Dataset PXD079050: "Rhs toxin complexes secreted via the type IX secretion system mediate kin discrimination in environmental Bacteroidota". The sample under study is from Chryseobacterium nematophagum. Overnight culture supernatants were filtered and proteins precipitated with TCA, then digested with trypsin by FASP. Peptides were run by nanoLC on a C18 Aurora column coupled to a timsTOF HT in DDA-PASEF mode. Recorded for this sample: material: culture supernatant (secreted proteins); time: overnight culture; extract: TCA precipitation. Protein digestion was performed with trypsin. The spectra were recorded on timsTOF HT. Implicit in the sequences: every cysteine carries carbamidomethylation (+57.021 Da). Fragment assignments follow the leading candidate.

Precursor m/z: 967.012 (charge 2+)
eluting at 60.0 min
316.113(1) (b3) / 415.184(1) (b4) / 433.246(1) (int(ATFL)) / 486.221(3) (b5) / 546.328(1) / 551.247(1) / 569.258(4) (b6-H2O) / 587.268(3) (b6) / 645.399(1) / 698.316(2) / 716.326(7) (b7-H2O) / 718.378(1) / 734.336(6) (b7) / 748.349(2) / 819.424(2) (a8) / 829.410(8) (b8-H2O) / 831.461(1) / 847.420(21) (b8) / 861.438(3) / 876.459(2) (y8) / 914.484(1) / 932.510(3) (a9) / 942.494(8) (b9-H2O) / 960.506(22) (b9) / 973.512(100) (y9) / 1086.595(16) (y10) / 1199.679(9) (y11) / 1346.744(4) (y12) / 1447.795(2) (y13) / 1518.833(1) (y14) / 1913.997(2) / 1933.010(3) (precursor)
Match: EGEVATFLIPPALAYGER
Confidence in the match: 90%
Molecular formula: C89H137N21O27
Monoisotopic mass: 1931.9993 Da
Intensity explained: 94%
Cleavages seen: 8 of 17
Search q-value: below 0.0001
Species: Chryseobacterium nematophagum
Neutral mass: 1932.009 Da